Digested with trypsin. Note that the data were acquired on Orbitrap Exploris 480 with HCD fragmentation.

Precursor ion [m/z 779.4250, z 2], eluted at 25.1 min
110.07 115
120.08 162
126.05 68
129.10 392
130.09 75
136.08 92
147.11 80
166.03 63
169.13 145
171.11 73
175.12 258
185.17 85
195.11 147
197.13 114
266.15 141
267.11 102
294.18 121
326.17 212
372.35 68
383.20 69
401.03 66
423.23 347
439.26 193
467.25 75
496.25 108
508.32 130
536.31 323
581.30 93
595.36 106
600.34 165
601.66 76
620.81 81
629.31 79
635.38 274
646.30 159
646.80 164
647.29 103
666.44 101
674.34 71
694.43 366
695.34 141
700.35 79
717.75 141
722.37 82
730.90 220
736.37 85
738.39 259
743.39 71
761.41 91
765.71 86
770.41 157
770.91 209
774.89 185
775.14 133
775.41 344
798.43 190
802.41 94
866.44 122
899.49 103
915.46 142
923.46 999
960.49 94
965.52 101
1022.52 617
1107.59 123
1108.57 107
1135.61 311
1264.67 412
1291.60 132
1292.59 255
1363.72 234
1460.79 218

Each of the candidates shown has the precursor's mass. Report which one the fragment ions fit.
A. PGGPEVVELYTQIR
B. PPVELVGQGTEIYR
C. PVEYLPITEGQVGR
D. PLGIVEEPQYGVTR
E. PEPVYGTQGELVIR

B, that is, PPVELVGQGTEIYR.

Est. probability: 99%
Labelled peaks: 175.12 y1; 738.39 y6; 866.44 y7; 923.46 y8; 1022.52 y9; 1135.61 y10; 1264.67 y11; 1363.72 y12; 1460.79 y13; 730.90 y13 2+; 195.11 b2; 294.18 b3; 423.23 b4; 536.31 b5; 635.38 b6; 1107.59 b11; 722.37 y13-NH3 2+; 508.32 a5; 770.41 prec-H2O 2+; 770.91 prec-NH3 2+; 169.13 int. PV-CO; 197.13 int. PV; 326.17 int. PVE; 439.26 int. PVEL; 136.08 Imm-Y